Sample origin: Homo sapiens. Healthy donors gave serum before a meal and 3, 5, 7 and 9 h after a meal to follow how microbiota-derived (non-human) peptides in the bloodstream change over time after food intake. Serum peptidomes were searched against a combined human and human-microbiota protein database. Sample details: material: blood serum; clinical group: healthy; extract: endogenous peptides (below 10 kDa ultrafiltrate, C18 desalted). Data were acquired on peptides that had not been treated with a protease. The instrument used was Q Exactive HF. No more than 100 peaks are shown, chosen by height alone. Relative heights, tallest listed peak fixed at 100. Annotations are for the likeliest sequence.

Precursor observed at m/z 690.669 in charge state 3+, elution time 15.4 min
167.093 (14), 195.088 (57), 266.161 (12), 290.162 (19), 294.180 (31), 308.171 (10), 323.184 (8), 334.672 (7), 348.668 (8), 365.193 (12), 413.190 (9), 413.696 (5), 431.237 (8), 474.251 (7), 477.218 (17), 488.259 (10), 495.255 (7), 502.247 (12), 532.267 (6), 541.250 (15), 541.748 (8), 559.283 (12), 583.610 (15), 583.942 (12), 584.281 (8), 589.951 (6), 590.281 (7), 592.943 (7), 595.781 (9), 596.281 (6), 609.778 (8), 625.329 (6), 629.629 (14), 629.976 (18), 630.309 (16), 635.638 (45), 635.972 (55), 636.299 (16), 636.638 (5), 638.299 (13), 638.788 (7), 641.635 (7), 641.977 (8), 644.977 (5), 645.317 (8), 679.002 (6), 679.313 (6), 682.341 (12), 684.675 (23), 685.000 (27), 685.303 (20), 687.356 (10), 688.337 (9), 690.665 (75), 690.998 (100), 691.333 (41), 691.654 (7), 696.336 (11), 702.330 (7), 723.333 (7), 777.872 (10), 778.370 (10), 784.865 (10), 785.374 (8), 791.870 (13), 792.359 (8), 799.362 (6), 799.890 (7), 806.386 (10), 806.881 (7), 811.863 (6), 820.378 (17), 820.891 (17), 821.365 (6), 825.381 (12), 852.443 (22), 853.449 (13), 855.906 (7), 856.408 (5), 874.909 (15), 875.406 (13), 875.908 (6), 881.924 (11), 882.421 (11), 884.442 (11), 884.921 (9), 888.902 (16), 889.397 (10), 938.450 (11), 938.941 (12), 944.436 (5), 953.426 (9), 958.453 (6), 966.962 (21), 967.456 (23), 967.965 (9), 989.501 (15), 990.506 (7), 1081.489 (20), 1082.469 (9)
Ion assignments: y2 +KF = 294.180; y3 +H = 431.237; y4 +G = 488.259; y5 +H = 625.329; y6 +G = 682.341; y8 +GL = 852.443; y9 +H = 989.501; y9^2 = 495.255; y14^2 = 784.865; y16^2 +GH = 881.924; y17^2 +L = 938.450; y18^2 +G = 966.962; y18^3 = 644.977; b2 +HG = 195.088; b3 +L = 308.171; b4 +G = 365.193; b5 +H = 502.247; b6 +G = 559.283; b7 +H = 696.336; b7^2 = 348.668; b8 +E = 825.381; b8^2 = 413.190; b9 +Q = 953.426; b9^2 = 477.218; b10 +Q = 1081.489; b10^2 = 541.250; b11^2 +H = 609.778; b12^2 +G = 638.299; b14^2 +LG = 723.333; b15^2 +H = 791.870; b16^2 +G = 820.378; b17^2 +H = 888.902; y12-17^2 = 679.313; y18-17^2 = 958.453; b3-18 = 290.162; b16-17^2 = 811.863; b18-17^2 = 944.436; a2 = 167.093; a5 = 474.251; prec-18^3 = 684.675; prec-17^3 = 685.000; prec^3 = 690.665; internal HK = 266.161; internal GHK = 323.184; b8^2+i = 413.696; b10^2+i = 541.748; y18^3+i = 645.317; prec^3+i = 690.998; prec^3+2i = 691.333; y14^2+i = 785.374; b15^2+i = 792.359; b16^2+i = 820.891; y8+i = 853.449; y16^2+i = 882.421; b17^2+i = 889.397; y17^2+i = 938.941; y18^2+i = 967.456; y18^2+2i = 967.965; y9+i = 990.506
Likeliest peptide: HGLGHGHEQQHGLGHGHKF, 0.99
Modifications: none
Chemical formula: C90H128N34O24
Theoretical neutral mass: 2068.9841 Da
Explained intensity: 67%
Backbone bonds with an ion: 17 of 18
Source protein: Kininogen-1 (KNG1, P01042)
Location: 459-477
Organism: Homo sapiens
Neutral mass: 2068.985 Da
Order not shown by the fragments: K18-F19